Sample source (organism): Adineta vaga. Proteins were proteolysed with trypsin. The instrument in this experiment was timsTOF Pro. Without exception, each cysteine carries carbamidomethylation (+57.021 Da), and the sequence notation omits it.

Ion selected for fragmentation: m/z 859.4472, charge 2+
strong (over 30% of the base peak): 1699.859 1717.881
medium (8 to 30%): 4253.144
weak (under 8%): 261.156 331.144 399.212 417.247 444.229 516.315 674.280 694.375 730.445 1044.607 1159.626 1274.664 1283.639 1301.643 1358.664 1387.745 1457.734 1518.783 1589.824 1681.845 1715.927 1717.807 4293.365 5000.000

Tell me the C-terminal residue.
Lysine, symbol K.

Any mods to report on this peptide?
No reportable modification.

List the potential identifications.
QAMIDDGKETIVGVNK
Chance of being right: 0.99

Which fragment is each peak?
261.156 y2, 331.144 b3, 417.247 y4, 444.229 b4, 516.315 y5, 674.280 b6, 694.375 y13^2, 730.445 y7, 1044.607 y10, 1159.626 y11, 1274.664 y12, 1283.639 b12-H2O, 1301.643 b12, 1358.664 b13, 1387.745 y13, 1457.734 b14, 1518.783 y14, 1589.824 y15, 1717.881 parent

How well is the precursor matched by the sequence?
The mass error is +4.8 ppm, as the calculated m/z is 859.4431.

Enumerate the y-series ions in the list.
y2, y4, y5, y7, y10, y11, y12, y13, y14 and y15.